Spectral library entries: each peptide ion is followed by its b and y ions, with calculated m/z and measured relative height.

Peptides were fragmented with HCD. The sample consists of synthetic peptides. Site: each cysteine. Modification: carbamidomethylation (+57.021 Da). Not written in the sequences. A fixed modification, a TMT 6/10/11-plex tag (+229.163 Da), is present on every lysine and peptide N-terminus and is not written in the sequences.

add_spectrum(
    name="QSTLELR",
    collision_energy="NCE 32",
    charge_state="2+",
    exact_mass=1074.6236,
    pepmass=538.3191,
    mz_values=[288.203,788.435,175.119,659.393,358.229,546.308,901.519,718.409,445.261,417.246],
    intensity_values=[100,71,30,16,11,10,10,9,4,1],
    ion=["y2","b5","y1","b4","b1","b3","b6","y6","b2","y3"]
)

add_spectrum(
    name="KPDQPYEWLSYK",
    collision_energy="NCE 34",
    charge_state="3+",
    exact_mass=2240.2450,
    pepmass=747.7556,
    mz_values=[400.258,658.866,626.371,739.455,751.906,376.276,594.345,464.287,808.448,925.534,539.339,587.428,1054.577,799.508,1314.693,512.813,294.218,927.566,1442.752,851.964,1316.725],
    intensity_values=[100,70,57,32,32,29,25,22,22,22,19,16,12,10,10,9,8,8,6,5,5],
    ion=["b3(2+)","b7(2+)","y3","y4","b8(2+)","y1","b6(2+)","b4(2+)","b9(2+)","y5","y2","b1","y6","b3","y8","b5(2+)","b1(2+)","b4","y9","b10(2+)","b7"]
)

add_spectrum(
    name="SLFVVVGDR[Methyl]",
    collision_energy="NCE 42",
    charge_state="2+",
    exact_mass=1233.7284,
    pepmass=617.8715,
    mz_values=[189.135,577.355,676.423,317.202,775.492,805.457,658.388,559.320,918.541,460.251,361.183,874.560,1046.608,304.162,931.581],
    intensity_values=[100,65,64,41,31,16,13,11,10,9,7,5,5,4,1],
    ion=["y1","b3","b4","b1","b5","y7","y6","y5","y8","y4","y3","b6","b8","y2","b7"]
)

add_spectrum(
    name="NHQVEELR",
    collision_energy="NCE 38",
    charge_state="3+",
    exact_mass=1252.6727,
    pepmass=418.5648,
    mz_values=[344.213,481.272,288.203,546.288,175.119,305.169,645.357,241.140,417.246,609.331,773.415,419.224,354.703,540.288],
    intensity_values=[100,68,61,52,44,41,40,30,21,10,9,4,3,1],
    ion=["b1","b2","y2","y4","y1","b3(2+)","y5","b2(2+)","y3","b3","y6","b5(2+)","b4(2+)","b7(2+)"]
)

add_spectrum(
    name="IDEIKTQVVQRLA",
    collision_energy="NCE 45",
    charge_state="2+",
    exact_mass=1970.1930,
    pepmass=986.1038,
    mz_values=[458.281,587.324,643.890,343.254,700.408,914.542,487.299,586.367,579.860,359.240,685.436,693.424,813.494,1057.666,742.958,1513.926,1286.772,203.139,1384.884],
    intensity_values=[100,77,47,35,34,14,13,13,12,10,10,10,10,10,9,9,6,5,5],
    ion=["b2","b3","b7(2+)","b1","b4","y8","y4","y5","b6(2+)","y3","y6","b8(2+)","y7","b5","b9(2+)","y11","b7","y2","y10"]
)

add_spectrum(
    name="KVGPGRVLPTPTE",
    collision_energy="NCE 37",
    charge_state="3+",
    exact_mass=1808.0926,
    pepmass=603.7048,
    mz_values=[346.161,732.477,633.427,249.108,294.218,527.350,372.263,576.885,148.060,681.953,343.752,587.428,1123.611,544.261,1066.589,449.300,1222.679,831.527,447.209,686.497,657.345,1265.846],
    intensity_values=[100,93,57,52,34,32,27,23,21,18,15,14,12,9,8,7,7,5,4,4,2,2],
    ion=["y3","b10(2+)","b8(2+)","y2","b1(2+)","b6(2+)","b3(2+)","b7(2+)","y1","b9(2+)","b2(2+)","b1","y11","y5","y10","b5(2+)","y12","b12(2+)","y4","b2","y6","b8"]
)

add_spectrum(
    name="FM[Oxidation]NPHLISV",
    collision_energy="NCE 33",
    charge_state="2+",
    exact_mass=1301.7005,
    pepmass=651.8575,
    mz_values=[436.718,493.260,549.802,638.317,593.318,205.118,872.429,524.274],
    intensity_values=[100,58,19,11,6,4,4,1],
    ion=["b5(2+)","b6(2+)","b7(2+)","b3","b8(2+)","y2","b5","b2"]
)

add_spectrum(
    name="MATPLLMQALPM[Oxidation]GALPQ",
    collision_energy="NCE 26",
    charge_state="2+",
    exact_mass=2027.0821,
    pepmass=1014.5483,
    mz_values=[244.129,1299.737,729.360,1186.653,357.213,1784.967,856.516,987.557,1115.615,147.076,533.295,743.432,1671.883,842.444,432.248,1543.825],
    intensity_values=[100,84,33,19,11,10,9,7,7,6,6,3,3,2,1,1],
    ion=["y2","b10","y7","b9","y3","b15","b6","b7","b8","y1","b3","b5","b14","y8","b2","b12"]
)